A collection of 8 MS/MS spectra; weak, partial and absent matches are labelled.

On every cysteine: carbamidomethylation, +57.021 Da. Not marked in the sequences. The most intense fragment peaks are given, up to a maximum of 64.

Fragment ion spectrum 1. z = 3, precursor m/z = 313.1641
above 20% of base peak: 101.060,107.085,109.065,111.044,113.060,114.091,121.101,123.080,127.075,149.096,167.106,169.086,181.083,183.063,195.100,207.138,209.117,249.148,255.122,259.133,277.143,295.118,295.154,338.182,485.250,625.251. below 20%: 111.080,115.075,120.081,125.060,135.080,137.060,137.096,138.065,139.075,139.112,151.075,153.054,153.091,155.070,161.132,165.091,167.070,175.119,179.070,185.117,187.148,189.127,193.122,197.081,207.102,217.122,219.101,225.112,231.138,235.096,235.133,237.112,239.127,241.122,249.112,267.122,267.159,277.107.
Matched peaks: no assignments
Matches: unidentified

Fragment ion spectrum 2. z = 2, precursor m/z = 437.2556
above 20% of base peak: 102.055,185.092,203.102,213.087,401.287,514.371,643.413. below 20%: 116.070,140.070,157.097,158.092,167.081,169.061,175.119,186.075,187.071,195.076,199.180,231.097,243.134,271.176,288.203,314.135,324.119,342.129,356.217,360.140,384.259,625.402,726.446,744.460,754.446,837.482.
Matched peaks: y(1) +R 175.12 | y(2) +L 288.20 | y(3) +I 401.29 | y(4) +I 514.37 | y(5) +E 643.41 | y(6) +T 744.46 | b(2) +ET 231.10 | b(3) +E 360.14 | y(1)-NH3 158.09 | y(2)-NH3 271.18 | y(3)-NH3 384.26 | y(5)-H2O 625.40 | y(6)-H2O 726.45 | b(2)-H2O 213.09 | b(3)-H2O 342.13 | a(1) 102.06 | a(2) 203.10 | internal EI 243.13 | internal EII 356.22
Matches:
1. ETEIILR: 0.70

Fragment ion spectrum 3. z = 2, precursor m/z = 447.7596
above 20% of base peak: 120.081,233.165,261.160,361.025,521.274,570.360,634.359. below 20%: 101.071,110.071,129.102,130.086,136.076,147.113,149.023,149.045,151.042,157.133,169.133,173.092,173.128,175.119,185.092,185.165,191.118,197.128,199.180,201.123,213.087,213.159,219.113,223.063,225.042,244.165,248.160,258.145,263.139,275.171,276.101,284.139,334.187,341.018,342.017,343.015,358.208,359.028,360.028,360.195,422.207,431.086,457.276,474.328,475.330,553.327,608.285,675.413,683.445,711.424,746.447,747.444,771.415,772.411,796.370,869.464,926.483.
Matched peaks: y(1) +K 147.11 | y(2) +Q 275.17 | y(3) +M[Oxidation] 422.21 | y(4) +V 521.27 | y(5) +I 634.36 | y(6) +L 747.44 | b(2) +FL 261.16 | y(1)-H2O 129.10 | y(1)-NH3 130.09 | y(2)-NH3 258.15 | y(3)-CH4SO 358.21 | y(4)-CH4SO 457.28 | y(5)-CH4SO 570.36 | y(6)-CH4SO 683.45 | a(2) 233.17 | internal IV-CO 185.17 | internal IV 213.16 | internal M[Oxidation]Q 276.10 | internal IVM[Oxidation] 360.20 | imm(Q) 101.07 | imm(F) 120.08
Matches:
1. FLIVM[Oxidation]QK: 0.98
Calculated monoisotopic mass: 893.5045 Da; Precursor mass error: +0.2 ppm; Protein: Small ribosomal subunit protein uS8c (LOC104246267, A0A1U7YEG5); Location: 37-43

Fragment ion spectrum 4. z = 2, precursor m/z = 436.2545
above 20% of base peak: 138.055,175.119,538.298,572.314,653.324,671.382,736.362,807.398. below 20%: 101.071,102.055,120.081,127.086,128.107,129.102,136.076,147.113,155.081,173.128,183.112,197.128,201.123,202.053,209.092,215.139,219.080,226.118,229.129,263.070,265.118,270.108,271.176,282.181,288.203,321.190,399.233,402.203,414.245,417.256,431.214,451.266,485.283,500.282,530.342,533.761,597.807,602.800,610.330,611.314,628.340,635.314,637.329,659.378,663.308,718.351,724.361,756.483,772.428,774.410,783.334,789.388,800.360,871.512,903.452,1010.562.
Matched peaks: y(1) +R 175.12 | y(4) +PAA 414.25 | y(5) +A 485.28 | y(6) +S 572.31 | y(7) +V 671.38 | y(8) +T 772.43 | b(2) +VT 201.12 | y(2)-NH3 229.13 | b(2)-H2O 183.11 | b(3)-H2O 282.18 | a(2) 173.13
Matches:
1. VTVSAPAAR: 0.95
Calculated monoisotopic mass: 870.4923 Da; Precursor mass error: +2.4 ppm

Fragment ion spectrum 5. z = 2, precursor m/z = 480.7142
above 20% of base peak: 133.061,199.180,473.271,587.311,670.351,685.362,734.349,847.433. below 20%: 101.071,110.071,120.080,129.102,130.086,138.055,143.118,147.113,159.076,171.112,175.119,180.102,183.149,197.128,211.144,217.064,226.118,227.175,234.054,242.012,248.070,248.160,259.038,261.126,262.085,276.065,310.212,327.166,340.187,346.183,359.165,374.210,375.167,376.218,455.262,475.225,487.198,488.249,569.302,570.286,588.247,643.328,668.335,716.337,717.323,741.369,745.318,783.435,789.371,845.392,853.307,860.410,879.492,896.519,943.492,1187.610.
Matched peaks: y(1) +R 175.12 | y(4) +GGG 346.18 | y(5) +E 475.23 | y(7) +PL 685.36 | y(8) +C 845.39 | b(2) +DC 276.07 | y(7)-NH3 668.34 | a(2) 248.07 | internal PLE 340.19
Matches:
1. DCPLEGGGR: 0.85
Calculated monoisotopic mass: 959.4131 Da; Precursor mass error: +0.8 ppm

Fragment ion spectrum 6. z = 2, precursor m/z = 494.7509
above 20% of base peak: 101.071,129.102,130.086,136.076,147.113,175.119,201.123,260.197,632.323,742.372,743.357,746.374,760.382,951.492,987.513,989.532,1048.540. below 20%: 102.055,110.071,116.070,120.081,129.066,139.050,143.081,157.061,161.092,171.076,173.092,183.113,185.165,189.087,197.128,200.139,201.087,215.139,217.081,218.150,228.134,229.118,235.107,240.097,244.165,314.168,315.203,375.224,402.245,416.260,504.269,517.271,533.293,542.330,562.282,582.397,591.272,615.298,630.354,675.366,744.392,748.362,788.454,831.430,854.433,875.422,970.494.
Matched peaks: y(1) +K 147.11 | y(2) +L 260.20 | y(3) +D 375.22 | y(4) +E 504.27 | y(5) +Q 632.32 | y(6) +Q 760.38 | b(2) +DL 229.12 | y(1)-H2O 129.10 | y(1)-NH3 130.09 | y(5)-NH3 615.30 | y(6)-H2O 742.37 | y(6)-NH3 743.36 | a(2) 201.12 | imm(Q) 101.07 | imm(E) 102.06
Matches:
1. DLQQEDLK: 0.95
Calculated monoisotopic mass: 987.4873 Da; Precursor mass error: -0.0 ppm

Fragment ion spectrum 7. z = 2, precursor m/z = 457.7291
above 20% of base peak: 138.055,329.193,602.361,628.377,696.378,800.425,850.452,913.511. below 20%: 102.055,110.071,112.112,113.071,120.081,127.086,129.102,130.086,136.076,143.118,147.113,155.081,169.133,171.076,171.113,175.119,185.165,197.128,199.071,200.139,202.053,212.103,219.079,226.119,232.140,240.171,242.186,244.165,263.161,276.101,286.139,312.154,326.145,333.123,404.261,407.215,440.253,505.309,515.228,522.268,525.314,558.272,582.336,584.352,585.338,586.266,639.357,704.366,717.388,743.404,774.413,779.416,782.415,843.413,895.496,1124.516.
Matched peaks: y(1) +R 175.12 | y(2) +G 232.14 | y(3) +P 329.19 | y(5) +PV 525.31 | y(5)++ 263.16 | y(6) +G 582.34 | y(7) +G 639.36 | y(8) +G 696.38 | y(9) +M[Oxidation] 843.41 | b(2) +AM[Oxidation] 219.08 | b(3) +G 276.10 | b(4) +G 333.12 | b(7) +GPV 586.27 | y(9)-CH4SO 779.42 | b(2)-CH4SO 155.08 | b(3)-CH4SO 212.10 | b(5)-CH4SO 326.15 | b(7)-CH4SO 522.27 | a(7) 558.27
Matches:
1. AM[Oxidation]GGGPVPGR: 0.99
Calculated monoisotopic mass: 913.4440 Da; Precursor mass error: -0.4 ppm; Protein: Zinc finger CCCH domain-containing protein 14-like (LOC104218339, A0A1U7VQ88); Location: 138-147

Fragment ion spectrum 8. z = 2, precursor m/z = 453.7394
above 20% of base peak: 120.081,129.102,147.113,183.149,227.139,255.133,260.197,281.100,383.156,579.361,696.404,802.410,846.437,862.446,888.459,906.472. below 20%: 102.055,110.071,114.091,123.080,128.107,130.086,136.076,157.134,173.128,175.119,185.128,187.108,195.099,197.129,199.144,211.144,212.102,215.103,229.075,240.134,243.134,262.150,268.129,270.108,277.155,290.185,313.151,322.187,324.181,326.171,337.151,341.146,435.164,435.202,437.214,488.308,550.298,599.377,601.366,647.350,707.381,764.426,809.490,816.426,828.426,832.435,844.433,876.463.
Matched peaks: no assignments
Matches: no peptide assigned

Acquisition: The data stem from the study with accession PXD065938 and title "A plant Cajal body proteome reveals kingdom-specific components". Species sampled: Nicotiana benthamiana. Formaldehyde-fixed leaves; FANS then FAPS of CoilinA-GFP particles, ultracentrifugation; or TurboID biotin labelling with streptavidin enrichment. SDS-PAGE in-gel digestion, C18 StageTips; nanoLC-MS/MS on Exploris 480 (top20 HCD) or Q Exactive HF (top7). Enzyme used for proteolysis: trypsin. Fragment m/z values are singly charged equivalents where a charge could be assigned, and as recorded otherwise.